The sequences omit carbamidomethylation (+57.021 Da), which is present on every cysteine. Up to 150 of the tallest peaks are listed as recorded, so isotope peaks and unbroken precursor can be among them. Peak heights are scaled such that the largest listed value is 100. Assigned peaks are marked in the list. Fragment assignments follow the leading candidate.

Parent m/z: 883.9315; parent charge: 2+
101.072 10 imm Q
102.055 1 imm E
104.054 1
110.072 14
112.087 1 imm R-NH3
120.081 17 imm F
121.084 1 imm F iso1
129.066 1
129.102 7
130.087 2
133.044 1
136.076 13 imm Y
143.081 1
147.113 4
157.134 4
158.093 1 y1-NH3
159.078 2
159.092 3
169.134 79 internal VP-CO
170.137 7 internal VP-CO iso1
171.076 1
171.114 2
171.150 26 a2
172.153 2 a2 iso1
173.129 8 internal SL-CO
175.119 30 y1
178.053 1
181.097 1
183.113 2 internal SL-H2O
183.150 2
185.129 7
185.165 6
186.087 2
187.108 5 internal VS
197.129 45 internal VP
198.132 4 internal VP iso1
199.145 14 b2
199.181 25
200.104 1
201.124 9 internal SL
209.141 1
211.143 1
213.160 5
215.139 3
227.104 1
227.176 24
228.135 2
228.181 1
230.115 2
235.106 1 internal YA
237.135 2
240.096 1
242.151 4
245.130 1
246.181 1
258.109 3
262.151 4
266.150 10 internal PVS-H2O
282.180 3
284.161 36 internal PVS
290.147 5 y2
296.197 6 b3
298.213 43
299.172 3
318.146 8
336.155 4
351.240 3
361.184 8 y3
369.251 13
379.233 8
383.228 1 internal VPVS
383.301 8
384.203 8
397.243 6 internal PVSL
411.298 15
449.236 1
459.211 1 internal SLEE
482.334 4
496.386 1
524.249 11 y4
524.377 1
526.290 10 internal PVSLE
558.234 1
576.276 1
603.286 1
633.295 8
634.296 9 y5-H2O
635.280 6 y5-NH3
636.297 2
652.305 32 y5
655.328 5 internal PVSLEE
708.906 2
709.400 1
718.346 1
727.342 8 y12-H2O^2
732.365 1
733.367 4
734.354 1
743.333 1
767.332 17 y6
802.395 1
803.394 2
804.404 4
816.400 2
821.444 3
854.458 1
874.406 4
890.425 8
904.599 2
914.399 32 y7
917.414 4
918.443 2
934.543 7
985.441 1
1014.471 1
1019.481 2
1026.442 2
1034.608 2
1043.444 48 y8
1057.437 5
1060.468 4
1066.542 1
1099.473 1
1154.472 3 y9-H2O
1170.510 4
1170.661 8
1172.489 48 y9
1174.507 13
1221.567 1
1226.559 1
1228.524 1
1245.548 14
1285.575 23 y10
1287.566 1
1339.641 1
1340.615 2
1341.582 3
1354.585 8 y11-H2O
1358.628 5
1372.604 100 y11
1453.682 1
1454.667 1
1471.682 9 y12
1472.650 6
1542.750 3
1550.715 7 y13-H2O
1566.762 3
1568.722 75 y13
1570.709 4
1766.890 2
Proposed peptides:
1) VVPVSLEEFDQYADR (99%)
Chemical formula: C79H119N19O27 | Calculated mass: 1765.8523 Da | Precursor mass error: -2.2 ppm | Explained intensity: 65% | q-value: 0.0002 | Protein match: Uncharacterized protein (Tb11.01.1720, Q383T3) | Taxon: Trypanosoma brucei | Observed mass: 1765.848 Da

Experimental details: The biological source of the sample is Trypanosoma brucei. Sample details: material: cells; time: bloodstream form. Peptides were generated by digestion with trypsin. Data were collected on Q Exactive. Fragment peaks have been charge-reduced to 1+ wherever their charge could be determined.